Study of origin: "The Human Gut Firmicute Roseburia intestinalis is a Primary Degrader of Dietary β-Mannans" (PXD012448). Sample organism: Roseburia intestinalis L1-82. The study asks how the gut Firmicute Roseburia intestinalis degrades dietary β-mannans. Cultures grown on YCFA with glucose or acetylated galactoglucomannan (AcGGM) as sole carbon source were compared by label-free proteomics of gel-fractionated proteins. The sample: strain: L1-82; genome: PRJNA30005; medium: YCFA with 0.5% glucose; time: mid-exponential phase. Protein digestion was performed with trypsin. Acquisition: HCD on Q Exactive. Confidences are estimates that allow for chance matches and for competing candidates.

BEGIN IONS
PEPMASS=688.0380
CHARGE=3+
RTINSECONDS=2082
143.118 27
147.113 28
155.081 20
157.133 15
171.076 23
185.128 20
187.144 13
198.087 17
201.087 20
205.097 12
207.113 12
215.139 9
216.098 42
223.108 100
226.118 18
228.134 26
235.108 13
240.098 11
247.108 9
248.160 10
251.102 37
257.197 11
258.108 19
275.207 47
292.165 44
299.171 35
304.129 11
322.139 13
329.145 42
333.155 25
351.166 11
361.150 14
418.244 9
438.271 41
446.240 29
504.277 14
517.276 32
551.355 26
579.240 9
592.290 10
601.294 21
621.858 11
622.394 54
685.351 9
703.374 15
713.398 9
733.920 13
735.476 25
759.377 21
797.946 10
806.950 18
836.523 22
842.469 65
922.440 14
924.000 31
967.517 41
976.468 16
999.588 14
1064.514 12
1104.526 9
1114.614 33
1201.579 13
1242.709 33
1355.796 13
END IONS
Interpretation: GASYAEQIKDYTIALYKK [secure, 99%]
Monoisotopic mass: 2061.0783 Da; Intensity explained: 69%; Bonds covered: 16 of 17; Residues the ladder does not order: G1-A2
Fragment annotation: y(1)+ = 147.11, internal IA-CO = 157.13, internal IA = 185.13, internal TI-CO = 187.14, b(3)-H2O+ = 198.09, internal AE = 201.09, internal YA-CO = 207.11, internal TI = 215.14, b(3)+ = 216.10, internal SY-CO = 223.11, internal YA = 235.11, internal EQ-H2O = 240.10, internal SY = 251.10, y(2)-H2O+ = 257.20, internal EQ = 258.11, y(2)+ = 275.21, internal YK = 292.17, internal ASY-H2O = 304.13, internal ASY = 322.14, internal AEQ = 329.15, b(4)-H2O+ = 361.15, y(3)+ = 438.27, y(4)+ = 551.36, b(6)+ = 579.24, y(10)++ = 621.86, y(5)+ = 622.39, y(12)-NH3++ = 733.92, y(6)+ = 735.48, y(13)-H2O++ = 797.95, y(13)++ = 806.95, y(7)+ = 836.52, y(14)++ = 842.47, y(15)++ = 924.00, y(16)++ = 967.52, y(8)+ = 999.59, y(9)+ = 1114.61, y(10)+ = 1242.71, y(11)+ = 1355.80